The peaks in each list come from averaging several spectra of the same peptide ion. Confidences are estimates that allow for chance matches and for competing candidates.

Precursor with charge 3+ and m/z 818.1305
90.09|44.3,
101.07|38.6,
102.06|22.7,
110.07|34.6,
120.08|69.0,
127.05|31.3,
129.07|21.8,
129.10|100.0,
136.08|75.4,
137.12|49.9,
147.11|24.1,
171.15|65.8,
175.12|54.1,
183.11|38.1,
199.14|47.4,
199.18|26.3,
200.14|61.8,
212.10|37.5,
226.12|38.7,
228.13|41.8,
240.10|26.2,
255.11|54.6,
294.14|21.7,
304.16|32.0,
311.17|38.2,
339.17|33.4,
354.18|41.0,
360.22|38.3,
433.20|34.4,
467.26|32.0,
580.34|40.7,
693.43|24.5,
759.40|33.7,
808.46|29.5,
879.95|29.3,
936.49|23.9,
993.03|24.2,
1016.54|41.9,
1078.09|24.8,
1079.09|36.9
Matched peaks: 175.12: y(1), 304.16: y(2), 433.20: y(3), 879.95: y(15)²⁺, 936.49: y(16)²⁺, 993.03: y(17)²⁺, 1078.09: y(19)²⁺, 199.14: b(2), 171.15: a(2), 102.06: immonium E
Shortlist:
1. VVVGLLLGEVIRTNELKADEER, good, 90%
Chemical formula: C107H186N30O35
Bond coverage: 8 of 21
Protein's organism: Escherichia coli

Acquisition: The sample analysed here came from Escherichia coli. Fragmentation type: HCD.